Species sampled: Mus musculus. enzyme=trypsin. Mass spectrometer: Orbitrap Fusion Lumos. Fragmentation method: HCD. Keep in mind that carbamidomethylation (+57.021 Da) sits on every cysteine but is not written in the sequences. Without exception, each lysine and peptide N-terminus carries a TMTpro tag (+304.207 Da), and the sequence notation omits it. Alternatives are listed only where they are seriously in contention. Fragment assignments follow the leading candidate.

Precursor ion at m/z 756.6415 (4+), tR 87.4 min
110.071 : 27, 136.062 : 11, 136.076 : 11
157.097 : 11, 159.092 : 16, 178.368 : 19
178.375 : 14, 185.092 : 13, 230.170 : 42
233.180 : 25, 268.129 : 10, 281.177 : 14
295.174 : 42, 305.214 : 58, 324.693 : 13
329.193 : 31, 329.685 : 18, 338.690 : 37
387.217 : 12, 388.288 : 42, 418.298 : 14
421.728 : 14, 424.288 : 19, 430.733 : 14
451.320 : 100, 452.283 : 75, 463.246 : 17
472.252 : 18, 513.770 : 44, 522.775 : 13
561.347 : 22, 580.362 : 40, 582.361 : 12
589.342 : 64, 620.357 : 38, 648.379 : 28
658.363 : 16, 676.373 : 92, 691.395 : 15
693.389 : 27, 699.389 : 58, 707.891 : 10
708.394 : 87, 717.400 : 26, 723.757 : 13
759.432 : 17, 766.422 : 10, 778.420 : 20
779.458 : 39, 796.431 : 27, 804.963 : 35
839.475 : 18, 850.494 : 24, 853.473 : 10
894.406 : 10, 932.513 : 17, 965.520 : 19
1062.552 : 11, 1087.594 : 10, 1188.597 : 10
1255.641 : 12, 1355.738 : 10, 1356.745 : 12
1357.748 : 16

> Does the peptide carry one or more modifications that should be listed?
Yes, this peptide carries phosphorylation on S9.

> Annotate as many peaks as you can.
{"y1 +K": 451.320, "y2 +E": 580.362, "y4 +AQ": 779.458, "y5 +A": 850.494, "y6 +D": 965.520, "y9 2+ +PNK": 804.963, "b1 +F": 452.283, "b2 +H": 589.342, "b2 2+": 295.174, "b3 +S": 676.373, "b3 2+": 338.690, "b4 2+ +P": 387.217, "b5 2+ +S": 430.733, "b7 +TT": 1062.552, "y3-NH3": 691.395, "y10-H3PO4 2+": 839.475, "y11-H3PO4 2+": 932.513, "b3-H2O": 658.363, "b3-H2O 2+": 329.685, "b5-H2O 2+": 421.728, "b6-H2O 2+": 472.252, "b7-H2O 2+": 522.775, "a1": 424.288, "a2": 561.347, "a3": 648.379, "internal SP-CO": 157.097, "internal SP": 185.092, "internal PNKD": 759.432, "imm H": 110.071, "imm W": 159.092, "cleaved tag": 305.214}

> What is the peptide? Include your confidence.
FHSPSTTWS[+79.9663]PNKDAAQEK (confidence 90%); else FHSPS[+79.9663]TTWSPNKDAAQEK (confidence 5%)
The doubt is over which residue is modified.

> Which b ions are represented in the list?
b1, b2, b3, b4, b5 and b7.

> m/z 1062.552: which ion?
mz=1062.552; ion=b7; description=the first 7 residues (FHSPSTT), charge 1+

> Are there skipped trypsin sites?
Missed cleavages: 1; C-terminal to K12.

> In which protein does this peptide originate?
MKIAA3013 protein (Scaf11, Q6ZPE9), residues 846 to 863.